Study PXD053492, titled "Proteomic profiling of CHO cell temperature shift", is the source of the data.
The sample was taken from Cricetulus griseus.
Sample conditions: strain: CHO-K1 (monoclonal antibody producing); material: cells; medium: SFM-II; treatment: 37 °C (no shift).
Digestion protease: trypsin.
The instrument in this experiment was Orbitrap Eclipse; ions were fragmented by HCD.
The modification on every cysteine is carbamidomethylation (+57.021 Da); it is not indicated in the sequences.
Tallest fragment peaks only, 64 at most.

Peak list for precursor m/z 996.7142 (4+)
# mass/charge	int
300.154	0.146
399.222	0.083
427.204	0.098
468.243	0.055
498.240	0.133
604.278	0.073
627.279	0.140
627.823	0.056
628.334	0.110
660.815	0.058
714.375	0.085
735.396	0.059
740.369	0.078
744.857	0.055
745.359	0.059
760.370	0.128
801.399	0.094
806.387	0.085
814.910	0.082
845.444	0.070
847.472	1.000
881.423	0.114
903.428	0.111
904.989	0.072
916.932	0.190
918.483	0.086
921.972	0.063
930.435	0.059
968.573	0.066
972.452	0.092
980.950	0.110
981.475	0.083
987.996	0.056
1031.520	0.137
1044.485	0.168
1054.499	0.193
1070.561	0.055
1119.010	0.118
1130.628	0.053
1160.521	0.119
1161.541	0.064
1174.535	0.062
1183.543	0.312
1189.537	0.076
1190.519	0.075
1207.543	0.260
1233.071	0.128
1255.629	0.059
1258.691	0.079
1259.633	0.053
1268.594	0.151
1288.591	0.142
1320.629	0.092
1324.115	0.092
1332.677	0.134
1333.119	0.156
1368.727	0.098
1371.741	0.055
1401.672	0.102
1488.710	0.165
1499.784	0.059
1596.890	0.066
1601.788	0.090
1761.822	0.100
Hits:
1. LGEVSVESENYIQAVEEFQACLSLQEQYLEAHDR (almost certain)
Mods: only the fixed ones; Precursor error: -6.4 ppm; Protein match: Nuclear autoantigenic sperm protein (Nasp, A0A8C2QDE0); Species: Cricetulus griseus; Precursor neutral mass: 3982.828 Da; Order not shown by the fragments: L1-E3, S5-E7, E26-Q27, H32-R34
Peak identities: 300.15 [b3], 399.22 [b4], 427.20 [y3], 468.24 [b5-H2O], 498.24 [y4], 627.28 [y5], 714.38 [b7], 740.37 [y6], 744.86 [y12++], 745.36 [y12++ isotope], 801.40 [b8], 881.42 [y14++], 903.43 [y7], 916.93 [y15++], 930.44 [b9], 972.45 [y16-NH3++], 980.95 [y16++], 1044.49 [b10], 1054.50 [y17++], 1119.01 [y18++], 1160.52 [y9], 1174.54 [y19-H2O++], 1183.54 [y19++], 1189.54 [b11-H2O], 1190.52 [b11-NH3], 1207.54 [b11], 1233.07 [y20++], 1268.59 [y21++], 1288.59 [y10], 1320.63 [b12], 1324.12 [y22-NH3++], 1401.67 [y11], 1488.71 [y12], 1601.79 [y13], 1761.82 [y14]